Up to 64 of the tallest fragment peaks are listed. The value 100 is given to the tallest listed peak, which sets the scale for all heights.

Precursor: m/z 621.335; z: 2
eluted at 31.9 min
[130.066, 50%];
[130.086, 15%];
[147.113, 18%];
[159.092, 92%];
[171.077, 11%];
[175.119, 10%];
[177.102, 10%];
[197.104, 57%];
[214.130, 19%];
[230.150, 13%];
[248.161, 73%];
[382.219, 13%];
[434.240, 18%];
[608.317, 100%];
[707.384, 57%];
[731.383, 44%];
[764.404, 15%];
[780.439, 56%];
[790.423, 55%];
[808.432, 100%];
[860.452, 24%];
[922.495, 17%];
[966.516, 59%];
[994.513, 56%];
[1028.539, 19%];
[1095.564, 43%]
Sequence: GRPAPEVTWTK (high, 99%)
PTMs: none
Monoisotopic mass: 1240.6564 Da
Bonds covered: 7 of 10
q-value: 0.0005
Source protein: Titin (Ttn, A2ASS6)
Peaks accounted for: 147.113: y1 +K | 248.161: y2 +T | 434.240: y3 +W | 860.452: y7 | 1028.539: y9 +PA | 214.130: b2 +GR | 382.219: b4 +PA | 608.317: b6 +PE | 707.384: b7 +V | 808.432: b8 +T | 994.513: b9 +W | 1095.564: b10 +T | 130.086: y1-NH3 | 230.150: y2-H2O | 197.104: b2-NH3 | 790.423: b8-H2O | 780.439: a8 | 966.516: a9 | 159.092: imm. W

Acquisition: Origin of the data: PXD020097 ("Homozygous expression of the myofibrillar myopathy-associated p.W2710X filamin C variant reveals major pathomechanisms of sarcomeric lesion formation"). Sample origin: Mus musculus. Laser microdissection of type I and II soleus fiber sarcoplasm; formic acid lysis, reduction/alkylation, tryptic digestion; ~200 ng peptides on UltiMate 3000 nano LC coupled to Q Exactive, label-free DDA; Mascot search, spectral counting. Conditions of this sample: material: soleus muscle fiber sarcoplasm, laser-microdissected; extract: tryptic digest. The protease used was trypsin. Acquisition instrument: Q Exactive.